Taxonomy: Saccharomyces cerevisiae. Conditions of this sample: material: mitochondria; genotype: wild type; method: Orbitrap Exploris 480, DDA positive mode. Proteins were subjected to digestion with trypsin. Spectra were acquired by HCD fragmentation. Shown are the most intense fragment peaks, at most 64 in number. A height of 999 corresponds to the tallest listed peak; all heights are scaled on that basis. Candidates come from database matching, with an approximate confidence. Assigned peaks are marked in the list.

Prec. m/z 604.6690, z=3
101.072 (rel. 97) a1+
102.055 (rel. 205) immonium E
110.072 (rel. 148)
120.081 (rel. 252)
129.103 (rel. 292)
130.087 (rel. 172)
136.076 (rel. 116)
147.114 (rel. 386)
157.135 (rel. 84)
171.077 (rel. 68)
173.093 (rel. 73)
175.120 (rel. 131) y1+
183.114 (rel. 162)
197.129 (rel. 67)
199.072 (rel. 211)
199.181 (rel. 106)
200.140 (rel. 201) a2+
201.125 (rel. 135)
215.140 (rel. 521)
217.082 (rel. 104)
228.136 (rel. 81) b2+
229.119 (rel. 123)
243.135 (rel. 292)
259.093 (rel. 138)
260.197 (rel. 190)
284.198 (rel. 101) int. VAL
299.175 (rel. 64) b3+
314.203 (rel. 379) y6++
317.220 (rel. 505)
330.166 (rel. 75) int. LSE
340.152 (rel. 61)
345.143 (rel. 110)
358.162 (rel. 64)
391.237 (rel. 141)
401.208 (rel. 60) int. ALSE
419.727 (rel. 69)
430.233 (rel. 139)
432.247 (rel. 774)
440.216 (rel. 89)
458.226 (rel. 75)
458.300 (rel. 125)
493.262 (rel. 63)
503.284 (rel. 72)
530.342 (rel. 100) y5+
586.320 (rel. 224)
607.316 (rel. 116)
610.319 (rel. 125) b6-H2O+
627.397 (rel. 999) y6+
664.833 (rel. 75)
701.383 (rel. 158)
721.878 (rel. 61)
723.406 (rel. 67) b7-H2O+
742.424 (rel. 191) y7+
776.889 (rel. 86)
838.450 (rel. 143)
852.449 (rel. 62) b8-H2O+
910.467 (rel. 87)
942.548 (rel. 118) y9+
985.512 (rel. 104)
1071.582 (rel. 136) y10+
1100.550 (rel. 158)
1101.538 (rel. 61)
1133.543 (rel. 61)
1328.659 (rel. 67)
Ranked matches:
* QVALSEIESLDPGAVKR, probability 99%
PTMs: none | Monoisotopic mass: 1810.9789 Da | Mass error: +3.5 ppm | Share of listed intensity explained: 30% | Species: Saccharomyces cerevisiae | Precursor neutral mass: 1810.985 Da | Residues whose order the peaks leave open: Q1-V2, L4-I7, S9-L10, G13-K16
Looks chimeric with: IEELDLDFHNEPTLK (3+), giving y1+ at 147.114 | b2+ at 243.135 | y2+ at 260.197 | y4+ at 458.300 | y6+ at 701.383 | y7+ at 838.450 | y8+ at 985.512 | y9+ at 1100.550 | y11+ at 1328.659